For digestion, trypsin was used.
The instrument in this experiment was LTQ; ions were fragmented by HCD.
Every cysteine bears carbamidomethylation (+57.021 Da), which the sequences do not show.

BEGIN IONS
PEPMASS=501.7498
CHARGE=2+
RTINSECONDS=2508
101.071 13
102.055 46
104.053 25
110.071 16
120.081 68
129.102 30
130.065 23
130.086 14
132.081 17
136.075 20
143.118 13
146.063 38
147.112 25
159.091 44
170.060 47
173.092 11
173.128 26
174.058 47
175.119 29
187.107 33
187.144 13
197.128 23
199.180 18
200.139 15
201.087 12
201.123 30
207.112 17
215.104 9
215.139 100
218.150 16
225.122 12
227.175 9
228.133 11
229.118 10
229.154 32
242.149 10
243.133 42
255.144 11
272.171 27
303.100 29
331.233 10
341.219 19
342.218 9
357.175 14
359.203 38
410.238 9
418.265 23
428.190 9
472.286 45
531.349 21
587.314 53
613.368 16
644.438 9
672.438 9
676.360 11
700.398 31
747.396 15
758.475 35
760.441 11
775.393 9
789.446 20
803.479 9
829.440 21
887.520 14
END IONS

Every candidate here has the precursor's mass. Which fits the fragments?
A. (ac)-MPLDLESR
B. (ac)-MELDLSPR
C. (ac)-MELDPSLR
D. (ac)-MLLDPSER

B fits best.

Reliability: 99%
Peak labels: 175.12 -> y1, 272.17 -> y2, 359.20 -> y3, 472.29 -> y4, 587.31 -> y5, 700.40 -> y6, 829.44 -> y7, 174.06 -> b1, 303.10 -> b2, 255.14 -> y2-NH3, 228.13 -> y4-NH3 2+, 146.06 -> a1, 102.06 -> E immonium, 104.05 -> M immonium
Looks chimeric with: LENLLSLAK (2+, m/z 500.81): 147.11 -> y1, 218.15 -> y2, 243.13 -> b2, 331.23 -> y3, 357.18 -> b3, 418.27 -> y4, 531.35 -> y5, 644.44 -> y6, 758.48 -> y7, 887.52 -> y8